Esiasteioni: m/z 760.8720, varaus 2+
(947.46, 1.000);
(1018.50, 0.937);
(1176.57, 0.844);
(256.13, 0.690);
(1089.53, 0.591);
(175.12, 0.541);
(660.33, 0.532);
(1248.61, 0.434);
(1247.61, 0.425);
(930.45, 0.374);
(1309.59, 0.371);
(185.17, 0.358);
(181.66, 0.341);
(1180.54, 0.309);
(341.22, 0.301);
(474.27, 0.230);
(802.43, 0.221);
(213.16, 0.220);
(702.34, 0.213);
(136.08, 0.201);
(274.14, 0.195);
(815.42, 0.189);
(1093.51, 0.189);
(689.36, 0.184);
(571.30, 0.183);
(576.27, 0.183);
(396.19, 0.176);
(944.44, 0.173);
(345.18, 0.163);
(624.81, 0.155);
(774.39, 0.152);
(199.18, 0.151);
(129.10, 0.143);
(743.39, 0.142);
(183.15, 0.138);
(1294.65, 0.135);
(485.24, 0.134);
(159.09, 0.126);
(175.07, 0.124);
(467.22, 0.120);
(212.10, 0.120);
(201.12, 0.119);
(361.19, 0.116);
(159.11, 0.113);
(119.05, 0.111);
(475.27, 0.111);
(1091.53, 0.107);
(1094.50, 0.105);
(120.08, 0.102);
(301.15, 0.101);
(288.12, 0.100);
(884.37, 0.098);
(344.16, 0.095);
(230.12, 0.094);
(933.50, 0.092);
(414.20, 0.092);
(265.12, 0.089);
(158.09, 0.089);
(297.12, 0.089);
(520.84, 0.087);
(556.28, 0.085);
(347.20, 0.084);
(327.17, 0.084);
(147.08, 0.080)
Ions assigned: 175.12 -> y1, 361.19 -> y3, 474.27 -> y4, 660.33 -> y6, 947.46 -> y8, 1018.50 -> y9, 1089.53 -> y10, 1176.57 -> y11, 1247.61 -> y12, 175.07 -> b2, 274.14 -> b3, 345.18 -> b4, 158.09 -> y1-17, 344.16 -> y3-17, 256.13 -> b3-18, 327.17 -> b4-18, 414.20 -> b5-18, 485.24 -> b6-18, 556.28 -> b7-18, 147.08 -> a2, 212.10 -> int(ASA-18), 230.12 -> int(ASA), 288.12 -> int(TGE), 301.15 -> int(ASAA), 159.09 -> imm(W), 1248.61 -> y12 isotope
Possible sequences:
1. SSVASAAWTGELADR (99%)
Precursor mass error: +1.8 ppm | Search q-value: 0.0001 | Protein match: Probable oxalyl-CoA decarboxylase OxcA (oxcA, O53639) | Precursor neutral mass: 1519.729 Da
Likely also present: IVESYDLMNAGGPR, charge 2, m/z 761.37; its peaks: 213.16 -> b2, 571.30 -> y6, 702.34 -> y7, 815.42 -> y8, 930.45 -> y9, 1093.51 -> y10, 1180.54 -> y11, 1309.59 -> y12

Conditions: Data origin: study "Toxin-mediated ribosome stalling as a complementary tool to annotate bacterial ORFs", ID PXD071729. Biological source: Mycobacterium tuberculosis H37Rv. The protease here was trypsin. MS instrument: Orbitrap Eclipse.